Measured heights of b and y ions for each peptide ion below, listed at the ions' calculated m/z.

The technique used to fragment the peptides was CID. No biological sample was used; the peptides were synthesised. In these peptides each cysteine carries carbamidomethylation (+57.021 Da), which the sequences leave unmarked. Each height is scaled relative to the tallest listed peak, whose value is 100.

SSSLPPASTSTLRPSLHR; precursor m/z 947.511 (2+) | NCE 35
312.178 2 y2
425.262 2 y3
472.240 1 b5
512.294 1 y4
533.809 2 y9 2+
569.293 1 b6
584.333 4 y10 2+
609.347 52 y5
627.849 5 y11 2+
640.330 2 b7
643.341 1 b13 2+
711.894 5 y13 2+
727.362 1 b8
735.383 1 b15 2+
760.421 100 y14 2+
765.448 3 y6
791.925 1 b16 2+
816.963 19 y15 2+
828.410 2 b9
860.455 17 b17 2+
860.479 17 y16 2+
878.532 5 y7
903.995 5 y17 2+
915.442 4 b10
979.580 1 y8
1016.490 1 b11
1066.612 2 y9
1129.573 2 b12
1167.659 1 y10
1254.691 2 y11
1285.675 36 b13
1325.728 1 y12
1382.727 1 b14
1422.781 6 y13
1469.759 2 b15
1519.834 7 y14
1582.844 5 b16
1632.918 1 y15
1719.902 64 b17
1719.950 64 y16

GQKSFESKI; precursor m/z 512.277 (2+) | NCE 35
186.087 23 b2
201.111 1 b4 2+
260.197 10 y2
274.645 1 b5 2+
312.174 1 y5 2+
314.182 10 b3
339.166 1 b6 2+
347.229 77 y3
355.690 1 y6 2+
382.682 5 b7 2+
401.214 14 b4
419.737 53 y7 2+
446.730 51 b8 2+
476.271 15 y4
483.766 3 y8 2+
548.283 14 b5
623.340 23 y5
677.325 95 b6
710.372 100 y6
764.357 42 b7
838.467 54 y7
892.452 22 b8

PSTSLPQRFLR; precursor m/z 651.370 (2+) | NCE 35
185.092 2 b2
286.140 4 b3
288.203 4 y2
360.219 2 y5 2+
373.172 11 b4
408.746 15 y6 2+
434.238 2 b8 2+
435.271 19 y3
465.288 16 y7 2+
486.256 14 b5
507.772 5 b9 2+
508.804 19 y8 2+
559.327 20 y9 2+
564.314 7 b10 2+
583.309 3 b6
591.373 5 y4
602.844 23 y10 2+
711.367 2 b7
719.431 3 y5
816.484 50 y6
867.468 13 b8
929.568 4 y7
1014.537 12 b9
1016.600 4 y8
1117.648 2 y9
1127.621 100 b10
1204.680 2 y10

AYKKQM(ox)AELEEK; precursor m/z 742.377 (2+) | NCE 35
235.108 2 b2
276.155 23 y2
363.203 10 b3
405.198 8 y3
419.218 1 b7 2+
483.739 1 b8 2+
491.298 16 b4
518.282 41 y4
540.281 3 b9 2+
561.279 19 y9 2+
604.803 5 b10 2+
619.356 21 b5
625.326 100 y10 2+
647.325 17 y5
669.324 44 b11 2+
706.858 20 y11 2+
718.362 24 y6
766.392 9 b6
837.429 8 b7
865.397 26 y7
966.471 30 b8
993.456 56 y8
1079.555 20 b9
1121.551 80 y9
1208.598 55 b10
1249.646 7 y10
1337.641 10 b11
1412.709 1 y11

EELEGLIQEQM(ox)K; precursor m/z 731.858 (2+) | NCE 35
259.092 4 b2
294.148 5 y2
372.177 5 b3
396.700 1 y6 2+
422.207 10 y3
453.242 1 y7 2+
481.752 2 y8 2+
501.219 7 b4
546.274 10 y9 2+
551.249 44 y4
558.241 3 b5
602.816 38 y10 2+
667.337 2 y11 2+
671.325 22 b6
679.308 100 y5
784.409 27 b7
792.392 95 y6
905.476 14 y7
912.467 15 b8
962.498 71 y8
1041.510 10 b9
1091.540 20 y9
1169.568 5 b10
1204.624 6 y10
1316.604 7 b11
1333.667 1 y11

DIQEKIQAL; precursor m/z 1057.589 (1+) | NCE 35
331.198 1 y3
357.177 7 b3
486.219 23 b4
572.377 7 y5
614.314 22 b5
701.419 8 y6
727.398 98 b6
829.478 7 y7
855.457 65 b7
926.494 100 b8
942.562 15 y8

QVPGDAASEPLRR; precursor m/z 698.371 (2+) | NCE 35
228.134 3 b2
325.187 2 b3
331.220 1 y2
382.208 1 b4
444.304 1 y3
450.257 100 y8 2+
497.235 13 b5
507.770 8 y9 2+
536.281 4 y10 2+
541.357 32 y4
584.807 73 y11 2+
611.315 9 b12 2+
634.341 21 y12 2+
639.310 6 b7
670.399 11 y5
726.342 2 b8
757.432 2 y6
828.469 2 y7
855.384 7 b9
899.506 30 y8
952.437 1 b10
1014.533 1 y9
1065.521 1 b11
1168.607 4 y11
1221.622 6 b12

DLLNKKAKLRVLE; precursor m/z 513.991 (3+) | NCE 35
148.060 3 y1
229.118 16 b2
261.145 2 y2
315.203 1 y5 2+
342.202 5 b3
360.213 1 y3
379.250 4 y6 2+
392.240 3 b7 2+
414.769 14 y7 2+
456.245 20 b4
456.287 20 b8 2+
478.816 17 y8 2+
542.864 13 y9 2+
584.340 4 b5
590.880 1 b10 2+
599.885 70 y10 2+
629.398 22 y5
640.414 5 b11 2+
656.427 100 y11 2+
696.956 24 b12 2+
712.435 5 b6
757.493 7 y6
783.472 3 b7
828.530 9 y7
911.567 1 b8
956.625 3 y8
1084.720 1 y9

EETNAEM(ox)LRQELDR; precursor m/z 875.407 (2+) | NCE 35
290.146 1 y2
360.140 1 b3
403.230 37 y3
474.183 1 b4
532.273 13 y4
538.779 32 y8 2+
545.220 4 b5
603.301 3 y9 2+
638.819 7 y10 2+
660.331 19 y5
674.263 7 b6
674.296 7 b11 2+
695.841 5 y11 2+
746.365 100 y12 2+
788.351 5 b13 2+
810.886 100 y13 2+
816.432 9 y6
821.298 23 b7
929.516 2 y7
934.382 1 b8
1076.552 3 y8
1090.483 9 b9
1205.594 1 y9
1218.542 7 b10
1276.631 1 y10
1347.584 26 b11
1390.674 1 y11
1460.669 2 b12
1491.722 1 y12
1575.696 90 b13

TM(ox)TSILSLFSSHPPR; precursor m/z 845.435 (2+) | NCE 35
249.090 2 b2
272.172 3 y2
350.138 3 b3
369.224 71 y3
414.212 2 y7 2+
437.170 2 b4
506.283 13 y4
514.270 6 y9 2+
550.254 4 b5
593.315 14 y5
627.354 11 y11 2+
661.326 5 b12 2+
663.338 8 b6
670.870 25 y12 2+
680.347 50 y6
721.394 25 y13 2+
750.370 8 b7
758.379 6 b14 2+
794.911 4 y14 2+
827.416 100 y7
863.454 2 b8
940.500 18 y8
1010.523 5 b9
1027.532 52 y9
1097.555 4 b10
1140.616 43 y10
1184.587 4 b11
1253.700 7 y11
1321.646 44 b12
1340.732 4 y12
1418.698 2 b13
1441.780 5 y13
1515.751 4 b14
1588.815 1 y14

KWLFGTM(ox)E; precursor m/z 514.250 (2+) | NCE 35
148.060 4 y1
288.171 1 b4 2+
295.096 25 y2
315.182 7 b2
367.205 1 b6 2+
396.144 9 y3
428.266 74 b3
440.723 12 b7 2+
453.165 58 y4
575.334 80 b4
600.233 100 y5
632.355 10 b5
713.317 17 y6
733.403 27 b6
880.439 43 b7
899.397 2 y7

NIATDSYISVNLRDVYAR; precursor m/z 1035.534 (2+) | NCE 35
299.171 1 b3
400.219 1 b4
409.219 1 y3
508.288 26 y4
515.246 1 b5
553.309 1 y9 2+
596.825 1 y10 2+
602.278 1 b6
623.315 4 y5
653.367 2 y11 2+
724.381 1 b13 2+
734.899 3 y12 2+
765.341 2 b7
778.415 100 y13 2+
779.416 17 y6
831.428 1 b15 2+
835.928 4 y14 2+
878.425 2 b8
886.452 3 y15 2+
892.500 2 y7
921.971 3 y16 2+
948.479 2 b17 2+
965.457 1 b9
978.513 3 y17 2+
1006.543 3 y8
1064.526 1 b10
1105.611 1 y9
1178.569 1 b11
1192.643 3 y10
1305.727 1 y11
1447.754 3 b13
1468.791 1 y12
1555.823 1 y13
1562.781 30 b14
1661.849 1 b15
1670.850 1 y14
1771.897 1 y15
1824.913 1 b16
1842.934 1 y16
1895.950 6 b17

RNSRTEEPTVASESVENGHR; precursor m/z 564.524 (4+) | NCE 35
161.752 1 y4 3+
172.100 1 b4 3+
175.119 11 y1
185.103 2 y3 2+
237.789 1 y6 3+
242.125 5 y4 2+
271.151 3 b2
291.811 2 b7 3+
306.646 3 y5 2+
308.170 2 b5 2+
309.814 1 y8 3+
312.178 6 y2
324.162 1 b8 3+
356.180 10 y6 2+
358.183 3 b3
362.504 2 y10 3+
369.199 16 y3
395.527 1 y11 3+
399.696 12 y7 2+
414.546 9 b11 3+
429.209 3 y12 3+
437.212 21 b7 2+
443.557 16 b12 3+
461.560 4 y13 3+
464.218 9 y8 2+
483.242 40 y4
485.739 18 b8 2+
486.571 7 b13 3+
507.734 10 y9 2+
514.284 14 b4
515.581 22 b14 3+
536.263 38 b9 2+
581.271 4 y16 3+
585.797 37 b10 2+
591.618 2 b16 3+
592.786 3 y11 2+
612.285 64 y5
615.332 6 b5
621.315 75 b11 2+
629.633 5 b17 3+
633.305 3 y17 3+
643.310 11 y12 2+
648.640 12 b18 3+
662.315 6 y18 3+
664.831 35 b12 2+
691.837 11 y13 2+
694.326 18 b19 3+
700.330 9 y19 3+
711.353 19 y6
729.353 64 b13 2+
744.375 5 b6
756.358 9 y14 2+
772.869 100 b14 2+
798.385 21 y7
822.403 29 b15 2+
871.403 1 y16 2+
873.417 3 b7
886.924 13 b16 2+
927.428 5 y8
949.454 2 y17 2+
970.470 1 b8
972.456 9 b18 2+
1014.460 3 y9
1085.497 1 y10